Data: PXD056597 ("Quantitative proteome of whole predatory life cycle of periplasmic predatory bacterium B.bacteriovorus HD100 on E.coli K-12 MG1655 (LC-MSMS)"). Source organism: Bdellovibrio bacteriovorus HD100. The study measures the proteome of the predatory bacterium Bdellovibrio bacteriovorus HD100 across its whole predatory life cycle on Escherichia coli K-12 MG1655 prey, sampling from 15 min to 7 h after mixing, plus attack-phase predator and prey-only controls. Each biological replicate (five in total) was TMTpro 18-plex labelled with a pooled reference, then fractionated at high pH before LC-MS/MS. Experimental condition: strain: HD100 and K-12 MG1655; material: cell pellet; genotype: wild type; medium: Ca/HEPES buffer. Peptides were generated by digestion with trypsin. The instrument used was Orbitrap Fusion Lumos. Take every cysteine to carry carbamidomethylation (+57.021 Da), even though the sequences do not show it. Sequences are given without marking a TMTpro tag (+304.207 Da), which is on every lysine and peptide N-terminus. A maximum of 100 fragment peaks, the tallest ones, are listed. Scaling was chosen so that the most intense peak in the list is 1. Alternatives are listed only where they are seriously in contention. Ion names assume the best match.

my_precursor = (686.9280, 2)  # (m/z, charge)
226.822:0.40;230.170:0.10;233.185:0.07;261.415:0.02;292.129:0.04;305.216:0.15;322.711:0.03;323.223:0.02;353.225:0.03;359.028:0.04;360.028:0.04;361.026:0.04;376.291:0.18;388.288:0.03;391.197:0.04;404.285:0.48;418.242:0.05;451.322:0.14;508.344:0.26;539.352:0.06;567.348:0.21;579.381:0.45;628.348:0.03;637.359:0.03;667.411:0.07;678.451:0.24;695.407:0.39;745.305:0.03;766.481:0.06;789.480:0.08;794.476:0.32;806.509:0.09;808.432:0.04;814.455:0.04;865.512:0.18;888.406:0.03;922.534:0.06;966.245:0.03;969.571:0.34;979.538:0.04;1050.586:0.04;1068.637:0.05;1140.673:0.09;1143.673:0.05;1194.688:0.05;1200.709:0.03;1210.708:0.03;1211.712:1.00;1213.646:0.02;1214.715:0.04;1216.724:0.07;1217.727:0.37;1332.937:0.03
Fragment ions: YQ internal = 292.129 | intact tag = 305.216 | a1 = 376.291 | YQV internal = 391.197 | b1 = 404.285 | y1 = 451.322 | y2 = 508.344 | a2 = 539.352 | b2 = 567.348 | y3 = 579.381 | a3 = 667.411 | y4 = 678.451 | b3 = 695.407 | a4 = 766.481 | y5-NH3 = 789.480 | b4 = 794.476 | y5 = 806.509 | b5 = 865.512 | b6 = 922.534 | y6 = 969.571
Call: VYQVAGK [0.99]
Mods: only the fixed ones | Formula: C51[13C]14H107N11[15N]4O16 | Calculated monoisotopic mass: 1371.8371 Da | Mass error: +3.1 ppm | Share of listed intensity explained: 56% | Bond coverage: 6 of 6 | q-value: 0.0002 | Order not shown by the fragments: none